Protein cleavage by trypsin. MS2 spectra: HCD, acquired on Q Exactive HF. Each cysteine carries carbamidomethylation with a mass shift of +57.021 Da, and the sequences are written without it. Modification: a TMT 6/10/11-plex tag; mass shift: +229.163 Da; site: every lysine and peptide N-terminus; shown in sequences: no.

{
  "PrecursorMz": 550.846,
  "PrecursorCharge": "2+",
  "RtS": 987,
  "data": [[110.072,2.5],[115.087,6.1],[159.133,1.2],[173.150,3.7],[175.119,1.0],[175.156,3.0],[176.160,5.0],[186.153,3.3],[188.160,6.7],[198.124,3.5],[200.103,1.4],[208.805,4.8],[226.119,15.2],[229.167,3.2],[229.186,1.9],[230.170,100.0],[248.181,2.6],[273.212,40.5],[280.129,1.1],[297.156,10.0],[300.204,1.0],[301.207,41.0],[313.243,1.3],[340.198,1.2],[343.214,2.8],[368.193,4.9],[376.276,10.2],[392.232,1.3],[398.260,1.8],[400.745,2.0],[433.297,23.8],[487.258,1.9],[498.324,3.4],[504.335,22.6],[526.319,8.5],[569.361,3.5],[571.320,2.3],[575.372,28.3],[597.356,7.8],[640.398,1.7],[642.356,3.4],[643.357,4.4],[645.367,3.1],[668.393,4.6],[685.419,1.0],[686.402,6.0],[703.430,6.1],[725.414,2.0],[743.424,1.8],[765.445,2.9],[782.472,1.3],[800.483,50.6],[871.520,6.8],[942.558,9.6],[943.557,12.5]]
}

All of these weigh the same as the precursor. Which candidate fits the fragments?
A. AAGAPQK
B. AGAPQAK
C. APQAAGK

The answer is C, APQAAGK. b and y ions matched in the spectrum: 7 for A, 7 for B and 13 for C.

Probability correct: 99%
Explained peaks:
198.124,internal-PQ-CO
200.103,internal-QA
226.119,internal-PQ
230.170,cleaved tag
273.212,a1
297.156,internal-PQA
301.207,b1
368.193,internal-PQAA
376.276,y1
392.232,y6-NH3++
398.260,b2
400.745,y6++
433.297,y2
498.324,a3
504.335,y3
526.319,b3
569.361,a4
575.372,y4
597.356,b4
640.398,a5
668.393,b5
686.402,y5-NH3
703.430,y5
725.414,b6
800.483,y6